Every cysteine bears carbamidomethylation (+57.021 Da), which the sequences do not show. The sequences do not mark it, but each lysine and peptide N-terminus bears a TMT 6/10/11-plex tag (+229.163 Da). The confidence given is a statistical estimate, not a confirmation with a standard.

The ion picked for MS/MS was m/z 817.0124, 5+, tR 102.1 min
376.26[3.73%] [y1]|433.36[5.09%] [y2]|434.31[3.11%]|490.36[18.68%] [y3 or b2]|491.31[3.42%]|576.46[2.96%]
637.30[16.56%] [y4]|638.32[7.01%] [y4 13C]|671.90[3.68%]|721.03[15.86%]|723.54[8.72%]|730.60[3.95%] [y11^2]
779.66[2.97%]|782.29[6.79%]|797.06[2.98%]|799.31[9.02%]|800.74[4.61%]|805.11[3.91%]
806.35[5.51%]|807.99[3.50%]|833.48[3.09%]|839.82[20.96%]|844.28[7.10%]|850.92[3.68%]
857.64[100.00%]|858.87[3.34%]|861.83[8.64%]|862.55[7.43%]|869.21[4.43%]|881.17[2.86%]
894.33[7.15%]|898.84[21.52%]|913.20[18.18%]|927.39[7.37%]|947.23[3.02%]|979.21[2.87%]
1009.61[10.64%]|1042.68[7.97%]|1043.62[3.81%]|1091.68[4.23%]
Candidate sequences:
#1 M[+15.9949]LHFQEAATTVPPMCLLPNSHYEQVMTAFGGK with an M+1 precursor: 35%
#2 MLHFQEAATTVPPM[+15.9949]CLLPNSHYEQVMTAFGGK with an M+1 precursor: 25%
#3 MLHFQEAATTVPPMCLLPNSHYEQVM[+15.9949]TAFGGK with an M+1 precursor: 20%
Neutral mass: 4080.026 Da (M+1 peak)

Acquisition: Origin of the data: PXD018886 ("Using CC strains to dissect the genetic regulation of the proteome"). Species sampled: Mus musculus. Sample conditions: material: liver; strain: Collaborative Cross inbred strains (mixed); mixed: 10 Collaborative Cross mice of both sexes plus pooled reference channel. Proteins were cut into peptides with trypsin. The peptide ions were fragmented by CID; the mass spectrometer was Orbitrap Fusion Lumos. MS2 resolution: low (0.5 m/z tolerance).